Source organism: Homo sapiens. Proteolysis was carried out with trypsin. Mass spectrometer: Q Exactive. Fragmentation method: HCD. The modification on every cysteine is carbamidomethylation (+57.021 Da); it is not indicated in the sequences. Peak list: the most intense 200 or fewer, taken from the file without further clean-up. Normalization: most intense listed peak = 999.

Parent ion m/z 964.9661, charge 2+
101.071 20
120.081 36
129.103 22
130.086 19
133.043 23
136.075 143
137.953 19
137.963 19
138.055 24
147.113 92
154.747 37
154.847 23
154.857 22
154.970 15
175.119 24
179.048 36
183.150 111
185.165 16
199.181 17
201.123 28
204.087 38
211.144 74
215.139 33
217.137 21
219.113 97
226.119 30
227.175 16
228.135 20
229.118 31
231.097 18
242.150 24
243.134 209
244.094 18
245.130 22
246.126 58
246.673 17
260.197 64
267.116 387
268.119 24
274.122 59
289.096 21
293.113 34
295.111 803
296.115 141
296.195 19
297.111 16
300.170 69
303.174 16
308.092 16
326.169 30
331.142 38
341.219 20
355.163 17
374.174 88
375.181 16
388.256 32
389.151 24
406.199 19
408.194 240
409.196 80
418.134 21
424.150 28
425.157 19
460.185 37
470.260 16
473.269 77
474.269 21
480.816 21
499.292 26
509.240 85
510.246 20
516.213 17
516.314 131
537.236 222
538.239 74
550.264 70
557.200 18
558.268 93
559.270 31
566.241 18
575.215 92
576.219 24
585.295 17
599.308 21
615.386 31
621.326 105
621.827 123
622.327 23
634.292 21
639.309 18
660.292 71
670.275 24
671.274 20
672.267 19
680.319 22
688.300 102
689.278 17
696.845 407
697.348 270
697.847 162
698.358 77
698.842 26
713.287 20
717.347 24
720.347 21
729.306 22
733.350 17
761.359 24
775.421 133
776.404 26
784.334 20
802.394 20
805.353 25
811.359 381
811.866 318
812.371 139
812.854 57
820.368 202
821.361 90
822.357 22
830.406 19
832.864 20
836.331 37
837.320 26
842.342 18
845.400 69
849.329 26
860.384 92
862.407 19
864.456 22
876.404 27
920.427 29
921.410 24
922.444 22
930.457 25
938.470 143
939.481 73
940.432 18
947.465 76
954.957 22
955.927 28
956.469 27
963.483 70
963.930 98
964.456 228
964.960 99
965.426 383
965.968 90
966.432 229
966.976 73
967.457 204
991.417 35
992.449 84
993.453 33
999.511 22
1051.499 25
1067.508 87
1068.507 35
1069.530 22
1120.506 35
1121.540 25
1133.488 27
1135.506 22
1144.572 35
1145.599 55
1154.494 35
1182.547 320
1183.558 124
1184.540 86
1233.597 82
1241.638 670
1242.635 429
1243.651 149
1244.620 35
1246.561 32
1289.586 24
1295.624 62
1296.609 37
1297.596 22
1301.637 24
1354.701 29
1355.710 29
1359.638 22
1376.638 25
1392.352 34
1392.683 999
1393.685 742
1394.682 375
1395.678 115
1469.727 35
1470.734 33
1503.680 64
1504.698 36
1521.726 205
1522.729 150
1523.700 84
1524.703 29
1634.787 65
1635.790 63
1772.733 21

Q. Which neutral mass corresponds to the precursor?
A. Evaluating 2 × (m/z − 1.00728) gives 1927.918 Da.

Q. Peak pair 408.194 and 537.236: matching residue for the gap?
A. Delta = 129.042; match: glutamate (E) (residue mass 129.043).

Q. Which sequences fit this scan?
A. {"YMIEPIDEYCVQQLK": "confident, 99%"}

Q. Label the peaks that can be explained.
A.
m/z 147.113: y(1)
m/z 260.197: y(2)
m/z 388.256: y(3)
m/z 516.314: y(4)
m/z 615.386: y(5)
m/z 775.421: y(6)
m/z 938.470: y(7)
m/z 1067.508: y(8)
m/z 1182.547: y(9)
m/z 1295.624: y(10)
m/z 1392.683: y(11)
m/z 696.845: y(11)++
m/z 1521.726: y(12)
m/z 761.359: y(12)++
m/z 1634.787: y(13)
m/z 295.111: b(2)
m/z 408.194: b(3)
m/z 537.236: b(4)
m/z 634.292: b(5)
m/z 862.407: b(7)
m/z 1154.494: b(9)
m/z 129.103: y(1)-H2O
m/z 130.086: y(1)-NH3
m/z 499.292: y(4)-NH3
m/z 639.309: y(10)-H2O++
m/z 267.116: a(2)
m/z 509.240: a(4)
m/z 964.960: precursor++
m/z 183.150: int(PI-CO)
m/z 201.123: int(ID-CO)
m/z 211.144: int(PI)
m/z 215.139: int(IE-CO)
m/z 217.137: int(MI-CO)
m/z 228.135: int(VQ)
m/z 229.118: int(ID)
m/z 242.150: int(QL)
m/z 243.134: int(IE)
m/z 245.130: int(MI)
m/z 293.113: int(EY)
m/z 326.169: int(PID)
m/z 374.174: int(MIE)
m/z 101.071: imm. Q
m/z 133.043: imm. C(cam)
m/z 136.075: imm. Y
m/z 268.119: a(2) M+1
m/z 296.115: b(2) M+1
m/z 409.196: b(3) M+1
m/z 510.246: a(4) M+1
m/z 538.239: b(4) M+1
m/z 697.348: y(11)++ M+1
m/z 697.847: y(11)++ M+2
m/z 939.481: y(7) M+1
m/z 1068.507: y(8) M+1
m/z 1183.558: y(9) M+1
m/z 1393.685: y(11) M+1
m/z 1394.682: y(11) M+2
m/z 1395.678: y(11) M+3
m/z 1522.729: y(12) M+1
m/z 1635.790: y(13) M+1